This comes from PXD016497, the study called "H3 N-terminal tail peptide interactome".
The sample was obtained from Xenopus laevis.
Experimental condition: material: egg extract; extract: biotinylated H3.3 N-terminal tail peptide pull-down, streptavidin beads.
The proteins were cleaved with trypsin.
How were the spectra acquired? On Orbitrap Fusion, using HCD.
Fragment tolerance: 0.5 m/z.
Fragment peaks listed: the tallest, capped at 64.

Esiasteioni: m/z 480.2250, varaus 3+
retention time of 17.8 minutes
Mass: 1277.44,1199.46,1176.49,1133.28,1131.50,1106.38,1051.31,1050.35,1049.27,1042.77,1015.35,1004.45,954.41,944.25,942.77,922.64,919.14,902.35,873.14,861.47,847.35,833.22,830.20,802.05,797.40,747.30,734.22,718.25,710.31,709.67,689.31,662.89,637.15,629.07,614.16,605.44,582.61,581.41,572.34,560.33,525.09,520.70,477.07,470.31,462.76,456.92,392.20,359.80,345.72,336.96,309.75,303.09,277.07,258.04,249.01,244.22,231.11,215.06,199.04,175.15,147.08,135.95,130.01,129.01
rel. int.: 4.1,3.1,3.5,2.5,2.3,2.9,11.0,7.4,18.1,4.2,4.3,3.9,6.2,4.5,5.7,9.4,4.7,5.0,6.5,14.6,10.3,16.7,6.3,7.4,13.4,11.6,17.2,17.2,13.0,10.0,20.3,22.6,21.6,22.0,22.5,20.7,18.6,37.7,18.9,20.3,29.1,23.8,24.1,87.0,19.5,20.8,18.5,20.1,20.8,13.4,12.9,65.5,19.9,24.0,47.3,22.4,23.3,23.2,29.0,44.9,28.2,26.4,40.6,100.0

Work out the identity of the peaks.
immonium Y (135.95), y_1 (175.15), a_2 (249.01), b_2 (277.07), y_2 (303.09), y_5 2+ (359.80), b_4 (477.07), y_8 2+ (525.09), y_4 (581.41), y_5 (718.25), y_6 (833.22), y_8 (1049.27), y_8 isotope (1050.35)

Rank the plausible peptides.
  FEISEDHYDKR	confident

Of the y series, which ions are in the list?
y1, y2, y4, y5, y6 and y8.

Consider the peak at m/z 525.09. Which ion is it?
Peak at m/z 525.09, assigned y_8 2+: the last 8 residues (SEDHYDKR), charge 2+.

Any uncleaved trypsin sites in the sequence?
1, namely after K10.